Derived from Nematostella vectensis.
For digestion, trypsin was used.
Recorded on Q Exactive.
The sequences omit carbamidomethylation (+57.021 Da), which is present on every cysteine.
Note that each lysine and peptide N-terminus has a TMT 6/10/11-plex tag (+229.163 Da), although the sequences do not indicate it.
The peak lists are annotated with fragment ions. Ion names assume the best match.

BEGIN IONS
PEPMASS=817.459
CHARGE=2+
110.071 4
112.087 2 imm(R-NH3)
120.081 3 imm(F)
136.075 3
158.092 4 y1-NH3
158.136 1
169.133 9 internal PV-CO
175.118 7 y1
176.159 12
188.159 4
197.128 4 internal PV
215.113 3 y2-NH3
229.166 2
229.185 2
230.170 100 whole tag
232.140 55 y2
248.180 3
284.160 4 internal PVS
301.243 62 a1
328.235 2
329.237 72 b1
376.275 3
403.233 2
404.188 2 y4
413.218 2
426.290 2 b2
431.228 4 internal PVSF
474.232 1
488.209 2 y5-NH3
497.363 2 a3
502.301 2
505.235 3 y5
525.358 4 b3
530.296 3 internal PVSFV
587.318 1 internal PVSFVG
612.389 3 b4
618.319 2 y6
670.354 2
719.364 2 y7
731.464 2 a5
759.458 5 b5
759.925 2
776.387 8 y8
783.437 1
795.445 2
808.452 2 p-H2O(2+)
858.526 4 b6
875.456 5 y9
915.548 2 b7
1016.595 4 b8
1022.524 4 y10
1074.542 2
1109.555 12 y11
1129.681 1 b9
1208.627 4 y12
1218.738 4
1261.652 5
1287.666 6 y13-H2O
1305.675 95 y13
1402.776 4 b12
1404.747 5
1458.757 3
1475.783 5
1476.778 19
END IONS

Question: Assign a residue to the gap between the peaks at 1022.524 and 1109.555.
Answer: The step is 87.031; serine (S) has residue mass 87.032 and matches it.

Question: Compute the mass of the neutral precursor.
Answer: In daltons, 1632.903, from (m/z − 1.00728) × 2.

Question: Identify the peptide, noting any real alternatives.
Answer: VPVSFVGTITGDGR
Reliability: 99%

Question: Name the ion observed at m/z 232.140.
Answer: That's y2 at m/z 232.140, in other words the last 2 residues (GR), charge 1+.